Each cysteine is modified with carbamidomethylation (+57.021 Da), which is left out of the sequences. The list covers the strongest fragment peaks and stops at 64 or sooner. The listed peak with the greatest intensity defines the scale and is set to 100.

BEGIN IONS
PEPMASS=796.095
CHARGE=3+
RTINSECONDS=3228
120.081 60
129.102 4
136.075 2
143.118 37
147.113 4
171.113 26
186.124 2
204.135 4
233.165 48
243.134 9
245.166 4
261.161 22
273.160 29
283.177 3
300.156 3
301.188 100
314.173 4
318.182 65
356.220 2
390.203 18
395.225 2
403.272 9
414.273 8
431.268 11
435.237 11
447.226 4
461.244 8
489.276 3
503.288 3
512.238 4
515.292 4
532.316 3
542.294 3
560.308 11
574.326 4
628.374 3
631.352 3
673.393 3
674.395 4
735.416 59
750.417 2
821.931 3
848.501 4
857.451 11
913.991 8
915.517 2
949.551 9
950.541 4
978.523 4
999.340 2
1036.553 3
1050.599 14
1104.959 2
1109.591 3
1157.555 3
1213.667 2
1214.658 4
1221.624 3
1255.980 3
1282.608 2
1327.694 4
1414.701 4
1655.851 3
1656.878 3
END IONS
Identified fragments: 147.113 [y1+], 204.135 [y2+], 301.188 [y3+], 414.273 [y4+], 735.416 [y7+], 848.501 [y8+], 949.551 [y9+], 1050.599 [y10+], 1213.667 [y11+], 1327.694 [y12+], 821.931 [y15++], 857.451 [y16++], 913.991 [y17++], 978.523 [y18++], 171.113 [b2+], 318.182 [b3+], 431.268 [b4+], 560.308 [b5+], 673.393 [b6+], 129.102 [y1-H2O+], 186.124 [y2-H2O+], 283.177 [y3-H2O+], 542.294 [b5-H2O+], 143.118 [a2+], 403.272 [a4+], 532.316 [a5+], 233.165 [internal FI-CO], 243.134 [internal IE], 261.161 [internal FI], 300.156 [internal LAD], 314.173 [internal ELA], 356.220 [internal IEL], 390.203 [internal FIE], 435.237 [internal LPSH], 489.276 [internal VFIE], 503.288 [internal FIEL], 120.081 [F immonium], 136.075 [Y immonium]
Candidate sequences:
#1 AVFIELADTVNYTTLPSHIPGK (prob. 0.99)
Mods: none | Theoretical neutral mass: 2385.2580 Da | Share of listed intensity explained: 84% | Species: Homo sapiens | Precursor neutral mass: 2385.263 Da | Order taken from the database: A1-V2, D8-V10, P16-H18

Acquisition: Biological source: Homo sapiens. Protein digestion was performed with trypsin. The method of fragmentation was HCD.